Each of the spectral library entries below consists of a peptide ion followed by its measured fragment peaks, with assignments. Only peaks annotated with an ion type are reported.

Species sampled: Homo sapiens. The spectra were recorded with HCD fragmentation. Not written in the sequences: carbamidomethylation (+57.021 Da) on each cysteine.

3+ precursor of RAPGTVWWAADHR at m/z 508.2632
```
110.07   6 <H immonium>
158.09   4 <y1-NH3>
159.09   100 <W immonium>
175.12   30 <y1>
294.17   8 <y2-H2O>
312.18   92 <y2>
369.67   5 <y6-NH3 2+>
465.26   9 <b5-H2O>
483.27   16 <b5>
498.24   11 <y4>
554.34   33 <a6>
569.28   29 <y5>
582.34   39 <b6>
740.42   13 <a7>
755.36   17 <y6>
768.42   25 <b7>
```
Reliability: near certain

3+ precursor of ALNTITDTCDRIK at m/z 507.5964
```
129.10   28 <y1-H2O>
147.11   8 <y1>
157.13   100 <a2>
185.13   22 <b2>
187.14   40 <internal TI-CO>
188.10   19 <internal NT-CO>
198.09   22 <internal NT-H2O>
215.14   10 <internal TI>
216.10   24 <internal NT>
396.71   10 <y6 2+>
416.30   15 <y3>
454.22   6 <y7 2+>
504.74   13 <y8 2+>
531.33   8 <y4>
561.28   8 <y9 2+>
691.36   12 <y5>
792.41   43 <y6>
907.43   22 <y7>
1008.48   59 <y8>
1121.56   13 <y9>
```
Reliability: near certain

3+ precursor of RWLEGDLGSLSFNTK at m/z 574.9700
```
120.08   19 <F immonium>
129.10   17 <y1-H2O>
130.09   9 <y1-NH3>
147.11   10 <y1>
159.09   11 <W immonium>
173.09   13 <y3-NH3 2+>
173.13   17 <internal SL-CO>
183.11   9 <internal SL-H2O>
201.12   10 <internal SL>
248.16   14 <y2>
345.18   9 <y3-NH3>
362.21   15 <y3>
456.27   13 <b3>
509.27   19 <y4>
585.32   20 <b4>
596.30   58 <y5>
681.34   18 <b12 2+>
709.39   11 <y6>
757.37   100 <b6>
796.42   8 <y7>
835.43   10 <y8-H2O>
853.44   13 <y8>
996.50   8 <b9-H2O>
```
Reliability: very likely

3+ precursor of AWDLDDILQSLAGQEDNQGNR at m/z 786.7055
```
129.07   14 <internal AG>
159.09   30 <W immonium>
173.13   25 <internal SL-CO>
175.12   38 <y1>
186.09   22 <internal GQ>
201.12   44 <internal SL>
229.12   26 <internal DL>
230.13   67 <a2>
242.15   22 <internal LQ>
258.13   90 <b2>
289.16   18 <y2>
302.11   25 <internal WD>
344.15   35 <internal DLD>
346.18   70 <y3>
373.15   76 <b3>
457.22   25 <y4-NH3>
459.18   21 <internal DLDD>
474.24   28 <y4>
571.26   17 <y5-NH3>
588.29   86 <y5>
703.31   79 <y6>
814.34   13 <y7-H2O>
815.34   17 <y7-NH3>
829.38   36 <b7>
832.36   76 <y7>
1000.41   22 <y9-NH3>
1017.44   100 <y9>
1088.48   67 <y10>
1288.59   14 <y12>
```
Reliability: near certain